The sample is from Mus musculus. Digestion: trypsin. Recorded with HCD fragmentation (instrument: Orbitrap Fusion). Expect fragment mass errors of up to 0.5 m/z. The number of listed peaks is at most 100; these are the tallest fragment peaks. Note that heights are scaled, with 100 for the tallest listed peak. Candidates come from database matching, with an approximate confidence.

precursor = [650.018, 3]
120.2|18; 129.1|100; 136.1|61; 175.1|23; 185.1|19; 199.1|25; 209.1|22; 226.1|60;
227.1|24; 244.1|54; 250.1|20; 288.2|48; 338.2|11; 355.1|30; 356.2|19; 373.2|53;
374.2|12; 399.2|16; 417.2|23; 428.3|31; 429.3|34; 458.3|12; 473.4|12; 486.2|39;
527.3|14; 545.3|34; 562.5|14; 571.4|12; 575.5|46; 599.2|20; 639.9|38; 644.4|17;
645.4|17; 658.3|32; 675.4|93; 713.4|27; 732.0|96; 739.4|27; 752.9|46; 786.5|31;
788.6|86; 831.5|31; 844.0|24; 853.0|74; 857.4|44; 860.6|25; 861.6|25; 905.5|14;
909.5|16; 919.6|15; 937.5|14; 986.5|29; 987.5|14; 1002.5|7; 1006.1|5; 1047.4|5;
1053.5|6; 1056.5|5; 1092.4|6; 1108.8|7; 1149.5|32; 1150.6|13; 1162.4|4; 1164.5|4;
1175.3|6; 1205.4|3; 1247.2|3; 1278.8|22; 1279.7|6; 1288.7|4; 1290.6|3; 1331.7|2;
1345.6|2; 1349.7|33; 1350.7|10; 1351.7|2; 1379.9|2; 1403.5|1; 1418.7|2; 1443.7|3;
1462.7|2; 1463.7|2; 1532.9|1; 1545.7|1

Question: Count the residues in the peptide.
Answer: Length: 16 residues.

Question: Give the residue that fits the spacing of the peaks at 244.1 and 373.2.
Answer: The step is 129.1; glutamate (E) has residue mass 129.0 and matches it.

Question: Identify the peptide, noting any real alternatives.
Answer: DKEIIAEYEAQIKEIR
How sure: 99%

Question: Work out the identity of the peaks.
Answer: immonium Y at 136.1; y1 at 175.1; y3++ at 209.1; b2-H2O at 226.1; b2 at 244.1; y2 at 288.2; b3-H2O at 355.1; b3 at 373.2; b3 isotope at 374.2; y3-H2O at 399.2; y3 at 417.2; y7++ at 429.3; a4 at 458.3; b4 at 486.2; y4-H2O at 527.3; y4 at 545.3; y9++ at 575.5; b5 at 599.2; y10++ at 639.9; y5 at 658.3; y11++ at 675.4; y12++ at 732.0; y6 at 786.5; y13++ at 788.6; y14-H2O++ at 844.0; y14++ at 853.0; y7 at 857.4; y8 at 986.5; y8 isotope at 987.5; y9 at 1149.5; y9 isotope at 1150.6; b10 at 1162.4; y10 at 1278.8; y10 isotope at 1279.7; b11 at 1290.6; y11-H2O at 1331.7; y11 at 1349.7; y11 isotope at 1350.7; b12 at 1403.5; y12 at 1462.7; y12 isotope at 1463.7

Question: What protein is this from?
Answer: SLIT-ROBO Rho GTPase-activating protein 3 (Srgap3, Q812A2), residues 10 to 25.

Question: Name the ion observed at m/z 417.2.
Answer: The signal at m/z 417.2 corresponds to y3, namely the last 3 residues (EIR), charge 1+.